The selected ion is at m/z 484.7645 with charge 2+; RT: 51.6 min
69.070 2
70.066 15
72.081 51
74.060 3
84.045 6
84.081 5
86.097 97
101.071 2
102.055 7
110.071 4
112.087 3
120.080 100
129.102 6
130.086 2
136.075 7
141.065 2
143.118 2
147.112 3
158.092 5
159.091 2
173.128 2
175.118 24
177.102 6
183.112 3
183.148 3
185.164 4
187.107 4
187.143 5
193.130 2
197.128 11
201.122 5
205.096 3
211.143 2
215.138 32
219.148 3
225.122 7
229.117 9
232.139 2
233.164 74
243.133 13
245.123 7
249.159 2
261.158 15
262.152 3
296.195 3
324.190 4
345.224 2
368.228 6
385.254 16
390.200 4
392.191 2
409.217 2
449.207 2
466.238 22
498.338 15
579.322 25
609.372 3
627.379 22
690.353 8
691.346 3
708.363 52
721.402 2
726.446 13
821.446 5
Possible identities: {"FIELGFSR": 0.99}
Theoretical neutral mass: 967.5127 Da; Precursor error: +1.8 ppm; Intensity explained: 60%; Bonds covered: 7 of 7; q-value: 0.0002; Species: Phaeodactylum tricornutum; Observed mass: 967.514 Da
Fragment assignments: imm. F (120.080), imm. L/I (86.097), a2 (233.164), y6 (708.363), y5 (579.322), y1 (175.118), y4 (466.238), b2 (261.158), y6-H2O (690.353), imm. E (102.055), y2-NH3 (245.123), imm. E-H2O (84.045), internal-GF-CO (177.102), y7 (821.446), y1-NH3 (158.092), b3 (390.200), y2 (262.152), imm. R-NH3 (112.087), internal-GF (205.096), y3 (409.217), y3-NH3 (392.191)
Probable co-eluting peptide: ELVELPLR (2+), giving b2 (243.133), y3 (385.254), y4 (498.338), y5 (627.379), y6 (726.446)

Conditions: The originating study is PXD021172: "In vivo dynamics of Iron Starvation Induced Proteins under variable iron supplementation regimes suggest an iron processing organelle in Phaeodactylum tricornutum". Origin (species): Phaeodactylum tricornutum. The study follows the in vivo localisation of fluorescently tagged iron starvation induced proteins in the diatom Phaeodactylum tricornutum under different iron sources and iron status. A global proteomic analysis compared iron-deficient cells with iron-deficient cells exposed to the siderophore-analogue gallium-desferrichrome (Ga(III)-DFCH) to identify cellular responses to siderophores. Sample details: material: cells. Digestion of the proteins employed trypsin. Spectra from Q Exactive Plus.